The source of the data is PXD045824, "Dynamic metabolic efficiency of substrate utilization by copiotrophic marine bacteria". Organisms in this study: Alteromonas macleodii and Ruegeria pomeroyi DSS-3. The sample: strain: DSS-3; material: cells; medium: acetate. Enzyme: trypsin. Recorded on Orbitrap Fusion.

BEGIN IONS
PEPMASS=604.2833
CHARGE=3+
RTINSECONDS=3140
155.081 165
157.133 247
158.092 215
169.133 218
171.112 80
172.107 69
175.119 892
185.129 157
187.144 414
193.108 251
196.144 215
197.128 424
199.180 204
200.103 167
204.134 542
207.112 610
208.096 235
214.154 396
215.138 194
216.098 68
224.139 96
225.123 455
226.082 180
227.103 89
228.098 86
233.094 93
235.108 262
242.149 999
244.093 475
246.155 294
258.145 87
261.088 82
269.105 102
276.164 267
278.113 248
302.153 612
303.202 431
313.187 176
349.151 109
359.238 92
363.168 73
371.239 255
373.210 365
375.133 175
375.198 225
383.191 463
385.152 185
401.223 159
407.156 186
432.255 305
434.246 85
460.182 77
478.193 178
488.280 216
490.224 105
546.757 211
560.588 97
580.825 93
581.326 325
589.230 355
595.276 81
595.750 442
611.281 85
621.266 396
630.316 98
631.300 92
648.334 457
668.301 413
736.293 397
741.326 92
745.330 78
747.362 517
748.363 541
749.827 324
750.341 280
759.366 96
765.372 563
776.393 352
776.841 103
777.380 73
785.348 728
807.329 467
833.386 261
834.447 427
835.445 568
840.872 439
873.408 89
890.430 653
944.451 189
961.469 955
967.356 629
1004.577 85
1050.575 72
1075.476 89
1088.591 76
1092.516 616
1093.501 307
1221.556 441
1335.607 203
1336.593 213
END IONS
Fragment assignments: 432.255 y(3), 648.334 y(5), 776.393 y(6), 890.430 y(7), 961.469 y(8), 1092.516 y(9), 546.757 y(9)++, 1221.556 y(10), 611.281 y(10)++, 1335.607 y(11), 668.301 y(11)++, 749.827 y(12)++, 785.348 y(13)++, 242.149 b(2), 313.187 b(3), 258.145 y(2)-H2O, 630.316 y(5)-H2O, 631.300 y(5)-NH3, 759.366 y(6)-NH3, 873.408 y(7)-NH3, 944.451 y(8)-NH3, 1075.476 y(9)-NH3, 741.326 y(12)-NH3++, 776.841 y(13)-NH3++, 840.872 y(14)-NH3++, 224.139 b(2)-H2O, 225.123 b(2)-NH3, 214.154 a(2), 349.151 internal AYN, 363.168 internal QAY, 375.133 internal NEM, 407.156 internal YNE, 478.193 internal AYNE
Possible sequences:
- IQAYNEMANQSEREK [99%]
Precursor mass error: -1.9 ppm
Explained intensity: 35%
From protein: Energy-dependent translational throttle protein EttA (ettA, Q5LW96)
Location: 287-301
Taxon: Ruegeria pomeroyi
Precursor neutral mass: 1809.828 Da
Stretches of unproven order: I1-Q2, S11-E12, R13-K15